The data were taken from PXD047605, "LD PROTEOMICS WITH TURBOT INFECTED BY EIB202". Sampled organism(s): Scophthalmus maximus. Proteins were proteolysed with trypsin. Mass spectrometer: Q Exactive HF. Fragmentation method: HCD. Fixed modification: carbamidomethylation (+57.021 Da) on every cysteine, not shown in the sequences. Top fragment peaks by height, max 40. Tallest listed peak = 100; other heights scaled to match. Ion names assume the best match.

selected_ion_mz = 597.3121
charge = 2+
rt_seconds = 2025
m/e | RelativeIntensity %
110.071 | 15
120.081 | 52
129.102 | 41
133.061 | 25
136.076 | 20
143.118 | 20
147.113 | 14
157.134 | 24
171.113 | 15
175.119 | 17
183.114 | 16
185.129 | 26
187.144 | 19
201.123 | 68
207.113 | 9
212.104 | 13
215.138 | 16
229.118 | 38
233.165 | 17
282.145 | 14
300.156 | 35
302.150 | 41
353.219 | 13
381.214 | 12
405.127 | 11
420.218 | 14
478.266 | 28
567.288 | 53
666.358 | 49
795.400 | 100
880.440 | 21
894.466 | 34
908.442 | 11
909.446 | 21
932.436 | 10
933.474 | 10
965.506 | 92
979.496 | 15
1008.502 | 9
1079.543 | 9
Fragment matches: 175.119 y1 +R | 420.218 y4 +SSA | 567.288 y5 +F | 666.358 y6 +V | 795.400 y7 +E | 894.466 y8 +V | 965.506 y9 +A | 229.118 b2 +EV | 300.156 b3 +A | 282.145 b3-18 | 381.214 b4-18 | 201.123 a2 | 143.118 internal VA-28 | 171.113 internal VA | 120.081 imm(F)
Interpretation: EVAVEVFSSAR [99%]
Molecular formula: C52H84N14O18
Backbone bonds with an ion: 7 of 10
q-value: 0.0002
Stretches of unproven order: E1-V2, S8-A10